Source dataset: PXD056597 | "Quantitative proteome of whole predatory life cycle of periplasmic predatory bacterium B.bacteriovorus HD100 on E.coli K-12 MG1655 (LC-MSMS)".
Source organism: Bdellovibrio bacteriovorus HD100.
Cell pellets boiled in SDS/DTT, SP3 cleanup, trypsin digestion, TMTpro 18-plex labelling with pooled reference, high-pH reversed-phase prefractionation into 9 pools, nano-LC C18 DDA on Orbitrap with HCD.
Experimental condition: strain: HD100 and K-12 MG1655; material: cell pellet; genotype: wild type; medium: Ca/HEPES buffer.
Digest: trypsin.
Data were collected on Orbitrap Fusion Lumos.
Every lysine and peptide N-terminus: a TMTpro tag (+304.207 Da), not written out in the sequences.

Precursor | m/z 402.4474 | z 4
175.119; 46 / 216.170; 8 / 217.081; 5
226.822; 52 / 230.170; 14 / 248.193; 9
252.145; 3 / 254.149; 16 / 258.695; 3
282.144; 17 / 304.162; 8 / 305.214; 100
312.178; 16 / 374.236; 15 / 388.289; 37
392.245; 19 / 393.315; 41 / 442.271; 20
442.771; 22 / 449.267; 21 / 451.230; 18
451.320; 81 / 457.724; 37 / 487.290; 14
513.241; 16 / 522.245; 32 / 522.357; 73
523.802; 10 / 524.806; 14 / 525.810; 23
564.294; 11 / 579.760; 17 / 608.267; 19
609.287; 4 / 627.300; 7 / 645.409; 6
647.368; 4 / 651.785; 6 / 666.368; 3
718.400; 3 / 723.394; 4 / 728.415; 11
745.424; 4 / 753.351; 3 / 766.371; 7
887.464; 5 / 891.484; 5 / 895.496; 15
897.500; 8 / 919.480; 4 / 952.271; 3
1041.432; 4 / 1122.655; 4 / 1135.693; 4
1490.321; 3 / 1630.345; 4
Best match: SGDEMREWHR
Confidence in the match: very high, 99%
Other possibilities: none close
Mods: only the fixed ones
Calculated monoisotopic mass: 1605.7643 Da
Explained intensity: 37%
Taxon: Bdellovibrio bacteriovorus
Peak identities:
cleaved tag: 305.214
y1: 175.119
y6^2: 457.724
y7^2: 522.245
b2: 449.267
b1: 392.245
y9^2: 608.267
y8^2: 579.760
y2: 312.178
y7-H2O^2: 513.241
b3: 564.294
y5-NH3: 766.371
y4: 627.300
y4-H2O: 609.287